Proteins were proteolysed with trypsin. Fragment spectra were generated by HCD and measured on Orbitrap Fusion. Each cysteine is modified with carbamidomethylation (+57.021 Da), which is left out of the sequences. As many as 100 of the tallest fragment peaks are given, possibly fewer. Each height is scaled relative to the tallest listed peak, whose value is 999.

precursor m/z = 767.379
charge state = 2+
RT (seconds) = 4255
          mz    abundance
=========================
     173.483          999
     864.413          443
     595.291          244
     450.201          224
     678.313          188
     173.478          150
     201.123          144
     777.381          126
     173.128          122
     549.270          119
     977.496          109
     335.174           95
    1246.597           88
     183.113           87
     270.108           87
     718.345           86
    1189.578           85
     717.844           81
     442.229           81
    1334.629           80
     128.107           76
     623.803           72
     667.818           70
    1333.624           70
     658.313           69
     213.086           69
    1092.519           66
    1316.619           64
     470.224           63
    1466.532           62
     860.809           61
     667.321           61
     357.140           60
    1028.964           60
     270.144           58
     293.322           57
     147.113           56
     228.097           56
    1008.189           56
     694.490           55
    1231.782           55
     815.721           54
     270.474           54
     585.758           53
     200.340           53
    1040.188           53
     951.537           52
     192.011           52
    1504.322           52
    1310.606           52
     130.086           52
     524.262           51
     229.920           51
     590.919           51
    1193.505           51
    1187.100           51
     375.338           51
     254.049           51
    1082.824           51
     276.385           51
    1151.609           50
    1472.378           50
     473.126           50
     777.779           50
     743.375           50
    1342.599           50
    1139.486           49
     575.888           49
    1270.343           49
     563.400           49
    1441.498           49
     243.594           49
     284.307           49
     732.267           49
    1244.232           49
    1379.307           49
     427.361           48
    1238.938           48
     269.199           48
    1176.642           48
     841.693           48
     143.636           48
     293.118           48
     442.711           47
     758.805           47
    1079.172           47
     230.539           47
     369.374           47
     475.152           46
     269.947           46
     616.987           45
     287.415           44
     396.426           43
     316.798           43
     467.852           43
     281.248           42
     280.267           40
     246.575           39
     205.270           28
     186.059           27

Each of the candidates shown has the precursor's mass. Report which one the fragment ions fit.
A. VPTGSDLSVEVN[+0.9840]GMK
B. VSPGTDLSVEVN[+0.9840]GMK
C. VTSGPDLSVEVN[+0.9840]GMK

The peptide is VTSGPDLSVEVN[+0.9840]GMK (C).

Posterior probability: 0.99
Assignments: {"y_1 +K": 147.113, "y_3 +GM": 335.174, "y_4 +N[+0.9840]": 450.201, "y_5 +V": 549.270, "y_6 +E": 678.313, "y_7 +V": 777.381, "y_8 +S": 864.413, "y_9 +L": 977.496, "y_10 +D": 1092.519, "y_11 +P": 1189.578, "y_11++": 595.291, "y_12 +G": 1246.597, "y_12++": 623.803, "y_13 +S": 1333.624, "y_13++": 667.321, "y_14++ +T": 717.844, "b_2 +VT": 201.123, "b_5 +SGP": 442.229, "y_1-NH3": 130.086, "y_13-H2O++": 658.313, "b_2-H2O": 183.113, "b_3-H2O": 270.144, "a_2": 173.128, "int. GPD": 270.108, "int. SGPD": 357.140, "y_13++ M+1": 667.818, "y_14++ M+1": 718.345, "y_13 M+1": 1334.629}